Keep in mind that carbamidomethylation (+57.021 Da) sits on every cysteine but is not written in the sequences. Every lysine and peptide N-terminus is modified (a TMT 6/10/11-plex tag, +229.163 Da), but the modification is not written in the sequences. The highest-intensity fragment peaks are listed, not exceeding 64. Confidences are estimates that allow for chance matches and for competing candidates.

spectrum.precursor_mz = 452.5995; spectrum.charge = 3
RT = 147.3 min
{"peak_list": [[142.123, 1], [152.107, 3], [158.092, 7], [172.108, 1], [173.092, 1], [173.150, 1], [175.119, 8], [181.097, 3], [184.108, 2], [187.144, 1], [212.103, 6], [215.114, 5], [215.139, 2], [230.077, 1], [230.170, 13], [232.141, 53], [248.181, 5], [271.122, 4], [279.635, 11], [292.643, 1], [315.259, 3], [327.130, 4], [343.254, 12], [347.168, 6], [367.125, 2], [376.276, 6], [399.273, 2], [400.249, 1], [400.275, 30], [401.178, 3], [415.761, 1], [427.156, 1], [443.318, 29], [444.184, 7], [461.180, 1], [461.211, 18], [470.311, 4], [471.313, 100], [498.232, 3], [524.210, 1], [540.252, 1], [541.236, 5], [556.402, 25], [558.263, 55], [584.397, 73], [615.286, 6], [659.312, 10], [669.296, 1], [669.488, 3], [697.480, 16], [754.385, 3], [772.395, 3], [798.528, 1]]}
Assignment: LGAILTPNDGR [0.99]
Calculated mass: 1354.7772 Da | Mass error: -0.4 ppm | Bonds covered: 10 of 10 | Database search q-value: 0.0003 | Protein: Integrin beta-2 (ITGB2, P05107) | Protein positions: 275-285 | Species: Homo sapiens | Residues whose order the peaks leave open: none
Fragment assignments:
158.092 → y1-17
175.119 → y1
184.108 → int PN-28
187.144 → int LT-28
212.103 → int PN
215.114 → y2-17
215.139 → int LT
230.077 → int ND
230.170 → whole tag
232.141 → y2
271.122 → y5-17^2
279.635 → y5^2
315.259 → a1
327.130 → int PND
343.254 → b1
347.168 → y3
400.275 → b2
443.318 → a3
444.184 → y4-17
461.211 → y4
471.313 → b3
540.252 → y5-18
541.236 → y5-17
556.402 → a4
558.263 → y5
584.397 → b4
659.312 → y6
669.488 → a5
697.480 → b5
754.385 → y7-18
772.395 → y7
798.528 → b6

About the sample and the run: Organism(s): Homo sapiens. Digest: trypsin. Spectra were acquired by HCD fragmentation; the instrument was Q Exactive.